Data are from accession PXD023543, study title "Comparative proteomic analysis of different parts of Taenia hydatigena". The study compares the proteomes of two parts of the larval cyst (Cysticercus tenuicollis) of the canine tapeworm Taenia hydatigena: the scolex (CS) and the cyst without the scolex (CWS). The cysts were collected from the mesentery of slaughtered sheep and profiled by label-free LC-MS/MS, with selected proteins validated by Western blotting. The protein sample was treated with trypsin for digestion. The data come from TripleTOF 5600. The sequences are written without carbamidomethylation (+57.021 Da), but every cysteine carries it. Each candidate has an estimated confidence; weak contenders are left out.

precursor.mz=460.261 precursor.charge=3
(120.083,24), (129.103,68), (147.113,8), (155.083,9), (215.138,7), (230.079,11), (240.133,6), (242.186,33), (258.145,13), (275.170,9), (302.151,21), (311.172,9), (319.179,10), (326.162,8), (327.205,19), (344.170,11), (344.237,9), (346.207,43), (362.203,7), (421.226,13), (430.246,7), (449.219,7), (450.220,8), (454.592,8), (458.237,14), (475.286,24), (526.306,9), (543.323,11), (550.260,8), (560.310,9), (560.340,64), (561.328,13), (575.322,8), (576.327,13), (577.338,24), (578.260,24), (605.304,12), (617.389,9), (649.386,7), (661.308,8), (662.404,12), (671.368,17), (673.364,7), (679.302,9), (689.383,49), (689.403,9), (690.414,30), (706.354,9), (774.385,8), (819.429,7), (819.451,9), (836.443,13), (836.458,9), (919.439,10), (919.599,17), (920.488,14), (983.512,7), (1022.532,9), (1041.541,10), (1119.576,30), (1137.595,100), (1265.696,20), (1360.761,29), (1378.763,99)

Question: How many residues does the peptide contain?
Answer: Number of residues: 12.

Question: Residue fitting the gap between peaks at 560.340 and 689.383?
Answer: The gap amounts to 129.043; the matching residue is glutamate (E) at residue mass 129.043.

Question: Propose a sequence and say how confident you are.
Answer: LKPGFFETLAQK
Probability correct: 0.99

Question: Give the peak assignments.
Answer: 120.083 is imm F; 129.103 is y1-H2O; 147.113 is y1; 155.083 is int PG; 215.138 is int TL; 242.186 is b2; 258.145 is y2-NH3; 275.170 is y2; 302.151 is int PGF; 346.207 is y3; 430.246 is int KPGF; 449.219 is int PGFF; 454.592 is precursor-NH3^3+; 526.306 is b5-NH3; 543.323 is b5; 560.340 is y5; 578.260 is int PGFFE; 671.368 is y6-H2O; 673.364 is b6-NH3; 689.383 is y6; 819.429 is b7; 836.458 is y7; 920.488 is b8; 983.512 is y8; 1022.532 is y9-H2O; 1119.576 is y10-H2O; 1137.595 is y10; 1265.696 is y11

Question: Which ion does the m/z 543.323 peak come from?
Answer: m/z 543.323 is labelled b5, which refers to the first 5 residues (LKPGF), charge 1+.

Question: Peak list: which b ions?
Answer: b2, b5, b7 and b8.

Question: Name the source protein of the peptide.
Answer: glutathione transferase (TASK_LOCUS9909, A0A0R3WGB5, Taenia asiatica), residues 123 to 134.